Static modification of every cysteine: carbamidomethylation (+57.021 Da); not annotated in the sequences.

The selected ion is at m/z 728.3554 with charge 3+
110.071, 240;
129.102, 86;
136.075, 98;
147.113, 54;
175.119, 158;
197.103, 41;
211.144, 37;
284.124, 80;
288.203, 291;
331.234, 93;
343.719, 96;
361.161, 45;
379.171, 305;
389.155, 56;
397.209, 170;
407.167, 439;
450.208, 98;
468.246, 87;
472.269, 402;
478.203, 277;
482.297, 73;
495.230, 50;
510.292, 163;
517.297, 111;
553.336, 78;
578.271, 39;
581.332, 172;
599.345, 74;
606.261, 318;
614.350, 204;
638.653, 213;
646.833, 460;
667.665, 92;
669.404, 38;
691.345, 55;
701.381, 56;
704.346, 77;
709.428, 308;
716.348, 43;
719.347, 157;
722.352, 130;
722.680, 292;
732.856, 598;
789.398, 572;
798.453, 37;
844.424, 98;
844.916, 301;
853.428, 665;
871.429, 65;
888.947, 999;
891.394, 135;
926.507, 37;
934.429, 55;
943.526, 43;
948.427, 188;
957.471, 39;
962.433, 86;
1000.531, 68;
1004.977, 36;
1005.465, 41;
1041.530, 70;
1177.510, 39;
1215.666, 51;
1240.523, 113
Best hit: [Gln->pyro-Glu]-QASHAQLGDAYDQEIRELR [99%]
Chemical formula: C92H143N29O33 | Mass error: +1.9 ppm | Matched intensity: 78% | Bonds covered: 14 of 18 | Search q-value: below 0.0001 | Stretches of unproven order: Y11-D12, Q13-E14, I15-E17
Annotated peaks:
m/z 110.071: Imm-H
m/z 136.075: Imm-Y
m/z 175.119: y1
m/z 288.203: y2
m/z 343.719: y5^2
m/z 379.171: a4
m/z 389.155: b4-H2O
m/z 407.167: b4
m/z 450.208: a5
m/z 472.269: y7^2
m/z 478.203: b5
m/z 578.271: a6
m/z 606.261: b6
m/z 638.653: y16^3
m/z 646.833: y10^2
m/z 667.665: y17^3
m/z 669.404: y5-NH3
m/z 691.345: y18^3
m/z 704.346: y11^2
m/z 719.347: b7
m/z 722.352: p-H2O^3
m/z 722.680: p-NH3^3
m/z 732.856: y12^2
m/z 789.398: y13^2
m/z 798.453: y6-NH3
m/z 844.424: y14-H2O^2
m/z 844.916: y14-NH3^2
m/z 853.428: y14^2
m/z 888.947: y15^2
m/z 891.394: b9
m/z 926.507: y7-NH3
m/z 943.526: y7
m/z 948.427: b17^2
m/z 957.471: y16^2
m/z 962.433: b10
m/z 1004.977: b18^2
m/z 1041.530: y8-NH3
m/z 1240.523: b12

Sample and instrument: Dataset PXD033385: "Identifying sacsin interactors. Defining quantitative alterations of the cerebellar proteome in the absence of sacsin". The study's record names Homo sapiens and Mus musculus. Peptides were generated by digestion with trypsin. For these spectra the fragmentation method was HCD.